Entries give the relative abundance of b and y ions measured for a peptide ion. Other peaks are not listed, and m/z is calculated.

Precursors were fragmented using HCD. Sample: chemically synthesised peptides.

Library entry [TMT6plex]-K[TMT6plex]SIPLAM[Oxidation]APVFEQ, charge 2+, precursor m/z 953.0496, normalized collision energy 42
147.0764 | 380 [y1]
276.1190 | 50 [y2]
423.1874 | 50 [y3]
534.8627 | 999 [b6(2+)]
587.4281 | 330 [b1]
608.3804 | 330 [b7(2+)]
619.3086 | 30 [y5]
643.8990 | 90 [b8(2+)]
674.4601 | 430 [b2]
787.5442 | 390 [b3]
884.5970 | 30 [b4]
997.6810 | 120 [b5]
1068.7181 | 160 [b6]
1215.7535 | 20 [b7]
1286.7906 | 10 [b8]

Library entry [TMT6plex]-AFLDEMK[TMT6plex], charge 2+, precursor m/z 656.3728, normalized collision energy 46
301.2073 | 999 [b1]
376.2757 | 300 [y1]
448.2757 | 569 [b2]
507.3162 | 190 [y2]
561.3598 | 140 [b3]
636.3588 | 170 [y3]
676.3867 | 569 [b4]
751.3857 | 90 [y4]
805.4293 | 140 [b5]
864.4698 | 40 [y5]
936.4698 | 20 [b6]
1011.5382 | 30 [y6]

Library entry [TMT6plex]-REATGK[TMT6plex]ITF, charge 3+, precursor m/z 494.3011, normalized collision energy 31
166.0863 | 912 [y1]
193.6393 | 174 [b1(2+)]
258.1606 | 326 [b2(2+)]
267.1339 | 999 [y2]
293.6791 | 152 [b3(2+)]
344.2030 | 152 [b4(2+)]
372.7137 | 87 [b5(2+)]
386.2713 | 87 [b1]
551.3427 | 956 [b6(2+)]
607.8847 | 977 [b7(2+)]
658.4086 | 565 [b8(2+)]
737.4759 | 152 [y4]
744.4202 | 109 [b5]
794.4974 | 304 [y5]
895.5450 | 152 [y6]
966.5822 | 239 [y7]

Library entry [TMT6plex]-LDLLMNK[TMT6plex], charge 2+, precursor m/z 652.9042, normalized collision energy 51
343.2543 | 140 [b1]
376.2757 | 80 [y1]
458.2812 | 999 [b2]
490.3187 | 60 [y2]
571.3653 | 190 [b3]
621.3591 | 40 [y3]
684.4493 | 60 [b4]
734.4432 | 10 [y4]

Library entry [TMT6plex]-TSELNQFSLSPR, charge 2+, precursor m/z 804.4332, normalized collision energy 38
175.1190 | 418 [y1]
272.1717 | 593 [y2]
331.2179 | 569 [b1]
359.2037 | 290 [y3]
418.2499 | 279 [b2]
472.2878 | 151 [y4]
547.2925 | 999 [b3]
559.3198 | 232 [y5]
660.3766 | 651 [b4]
706.3882 | 209 [y6]
774.4195 | 581 [b5]
834.4468 | 174 [y7]
902.4781 | 616 [b6]
948.4897 | 325 [y8]
1049.5465 | 244 [b7]
1061.5739 | 372 [y9]
1136.5785 | 267 [b8]
1190.6165 | 128 [y10]
1249.6626 | 81 [b9]
1277.6484 | 430 [y11]
1336.6946 | 105 [b10]

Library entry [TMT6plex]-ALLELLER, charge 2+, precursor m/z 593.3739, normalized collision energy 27
175.1190 | 999 [y1]
301.2073 | 190 [b1]
414.2914 | 230 [b2]
527.3754 | 120 [b3]
530.3297 | 529 [y4]
656.4180 | 699 [b4]
659.3723 | 120 [y5]
769.5021 | 470 [b5]
772.4564 | 240 [y6]
882.5862 | 250 [b6]
885.5404 | 200 [y7]
1011.6288 | 420 [b7]

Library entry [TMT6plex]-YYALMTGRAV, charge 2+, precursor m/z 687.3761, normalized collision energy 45
118.0863 | 100 [y1]
189.1234 | 150 [y2]
345.2245 | 80 [y3]
393.2336 | 739 [b1]
402.2459 | 120 [y4]
503.2936 | 80 [y5]
556.2969 | 639 [b2]
593.3181 | 20 [b8(2+)]
627.3340 | 999 [b3]
634.3341 | 80 [y6]
740.4180 | 589 [b4]
747.4182 | 60 [y7]
818.4553 | 80 [y8]
871.4586 | 110 [b5]
972.5062 | 20 [b6]
981.5186 | 90 [y9]

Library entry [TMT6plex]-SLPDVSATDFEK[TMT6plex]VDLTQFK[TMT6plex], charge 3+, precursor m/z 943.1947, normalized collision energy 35
317.2022 | 529 [b1]
376.2757 | 390 [y1]
430.2863 | 999 [b2]
523.3442 | 110 [y2]
642.3660 | 849 [b4]
651.4027 | 100 [y3]
718.9475 | 110 [y8(2+)]
752.4504 | 110 [y4]
783.4688 | 30 [y9(2+)]
828.4664 | 70 [b6]
857.0030 | 250 [y10(2+)]
865.5345 | 210 [y5]
874.9772 | 60 [b12(2+)]
899.5035 | 40 [b7]
980.5614 | 180 [y6]
982.0248 | 210 [b14(2+)]
1000.5513 | 80 [b8]
1038.5669 | 40 [b15(2+)]
1044.0748 | 60 [y14(2+)]
1079.6299 | 100 [y7]
1093.6091 | 130 [y15(2+)]
1115.5781 | 150 [b9]
1153.1200 | 50 [b17(2+)]
1199.6489 | 220 [y17(2+)]
1391.6892 | 40 [b11]

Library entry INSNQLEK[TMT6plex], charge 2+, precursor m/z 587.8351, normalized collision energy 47
228.1343 | 290 [b2]
315.1663 | 50 [b3]
376.2757 | 979 [y1]
505.3183 | 999 [y2]
618.4024 | 490 [y3]
746.4610 | 90 [y4]
860.5039 | 30 [y5]
947.5359 | 30 [y6]

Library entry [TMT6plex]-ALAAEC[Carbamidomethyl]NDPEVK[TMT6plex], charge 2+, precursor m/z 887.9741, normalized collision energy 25
376.2757 | 200 [y1]
414.2914 | 100 [b2]
485.3285 | 100 [b3]
685.4082 | 100 [b5]
701.4395 | 999 [y4]
1074.5087 | 999 [b8]

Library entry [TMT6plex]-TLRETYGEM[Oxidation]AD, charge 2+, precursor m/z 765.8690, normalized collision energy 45
134.0448 | 420 [y1]
205.0819 | 480 [y2]
331.2179 | 729 [b1]
352.1173 | 40 [y3]
415.7503 | 200 [b5(2+)]
444.3019 | 549 [b2]
497.2820 | 130 [b6(2+)]
525.7927 | 549 [b7(2+)]
590.3140 | 999 [b8(2+)]
600.4031 | 70 [b3]
830.4933 | 70 [b5]
1050.5781 | 150 [b7]
1179.6207 | 220 [b8]

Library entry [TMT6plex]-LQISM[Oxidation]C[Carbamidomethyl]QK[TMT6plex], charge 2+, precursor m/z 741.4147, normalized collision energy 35
343.2543 | 785 [b1]
376.2757 | 357 [y1]
471.3128 | 999 [b2]
504.3343 | 214 [y2]
584.3969 | 428 [b3]
664.3650 | 285 [y3]
671.4290 | 285 [b4]
898.4324 | 71 [y5]